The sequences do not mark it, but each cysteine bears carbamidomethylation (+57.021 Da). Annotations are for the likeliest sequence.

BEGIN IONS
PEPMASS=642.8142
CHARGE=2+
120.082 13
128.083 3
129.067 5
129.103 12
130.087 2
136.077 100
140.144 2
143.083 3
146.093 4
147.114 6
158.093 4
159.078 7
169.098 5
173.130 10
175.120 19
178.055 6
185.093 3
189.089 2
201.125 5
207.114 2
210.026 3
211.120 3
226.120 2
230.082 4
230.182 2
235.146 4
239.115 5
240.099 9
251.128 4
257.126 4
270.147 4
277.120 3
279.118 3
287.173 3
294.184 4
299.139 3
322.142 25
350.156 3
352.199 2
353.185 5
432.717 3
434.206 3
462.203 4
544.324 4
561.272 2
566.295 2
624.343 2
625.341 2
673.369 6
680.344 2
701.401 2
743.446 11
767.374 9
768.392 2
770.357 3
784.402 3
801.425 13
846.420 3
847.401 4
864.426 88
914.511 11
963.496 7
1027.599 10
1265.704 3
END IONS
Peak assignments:
175.12 y1
566.30 y4
680.34 y5
767.37 y6
864.43 y7
432.72 y7++
963.50 y8
159.08 b2
322.14 b3
158.09 y1-NH3
846.42 y7-H2O
847.40 y7-NH3
185.09 internal PS
299.14 internal PSN
462.20 internal PSNY
561.27 internal PSNYV
136.08 immonium Y
What it could be:
1) TGYVPSNYVER 99%
Modified residues: none
Calculated mass: 1283.6146 Da
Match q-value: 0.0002
Protein's organism: Homo sapiens
Precursor neutral mass: 1283.614 Da

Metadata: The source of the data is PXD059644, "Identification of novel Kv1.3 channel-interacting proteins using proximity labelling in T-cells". Material from Homo sapiens was analysed. Proximity-labelling proteomics to find proteins interacting with the Kv1.3 potassium channel in Jurkat T cells. TurboID was fused to the N or C terminus of Kv1.3, or to a C-terminal fusion lacking the PDZ-binding motif, and stably expressed. Biotinylated proteins (streptavidin pull-down) and whole-cell proteomes were compared with untransduced control cells (n=3 per group). The peptides result from digestion with trypsin. Instrument of acquisition: Q Exactive. Multiply charged fragments may be listed at their singly charged m/z, since the data were charge-deconvoluted.